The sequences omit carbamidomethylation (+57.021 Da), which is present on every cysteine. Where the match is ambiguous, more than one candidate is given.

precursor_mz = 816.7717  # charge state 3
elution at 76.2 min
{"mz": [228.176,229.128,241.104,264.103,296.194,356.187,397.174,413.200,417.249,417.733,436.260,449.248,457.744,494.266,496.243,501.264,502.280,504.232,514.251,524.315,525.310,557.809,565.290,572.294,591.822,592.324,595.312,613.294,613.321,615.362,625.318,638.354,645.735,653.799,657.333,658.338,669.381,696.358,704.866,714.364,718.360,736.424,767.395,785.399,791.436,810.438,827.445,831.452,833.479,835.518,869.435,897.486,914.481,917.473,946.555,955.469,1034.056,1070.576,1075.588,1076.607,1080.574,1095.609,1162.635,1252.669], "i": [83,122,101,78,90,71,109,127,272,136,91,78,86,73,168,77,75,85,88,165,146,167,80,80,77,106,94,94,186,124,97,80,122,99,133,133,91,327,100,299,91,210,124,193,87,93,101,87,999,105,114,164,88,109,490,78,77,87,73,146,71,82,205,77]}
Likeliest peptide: ATPLSDTVTISLSSELPVVVEYK (high, 90%)
Molecular formula: C110H182N24O38 | Mass error: -4.7 ppm | Bonds covered: 6 of 22 | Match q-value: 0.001 | Precursor neutral mass: 2447.293 Da | Order not shown by the fragments: A1-V8, T9-S13, V18-K23
Fragment annotation:
mz,ion
736.424,y6
833.479,y7 +P
417.249,y7++
946.555,y8 +L
1075.588,y9 +E
1162.635,y10 +S
785.399,b8
767.395,b8-H2O
296.194,int(PVV)
413.200,int(PLSD)
514.251,int(PLSDT)
613.321,int(PLSDTV)

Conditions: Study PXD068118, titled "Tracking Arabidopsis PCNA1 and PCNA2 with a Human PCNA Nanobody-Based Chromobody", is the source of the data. The sample under study is from Arabidopsis thaliana. The sample: material: flower buds; genotype: pPCNA1-PCNA1-TagRFP expressing; treatment: pull-down with RFP-Trap; extract: formaldehyde cross-linked RFP-Trap immunoprecipitate. The enzyme used for digestion was trypsin. These spectra were measured on timsTOF Pro 2.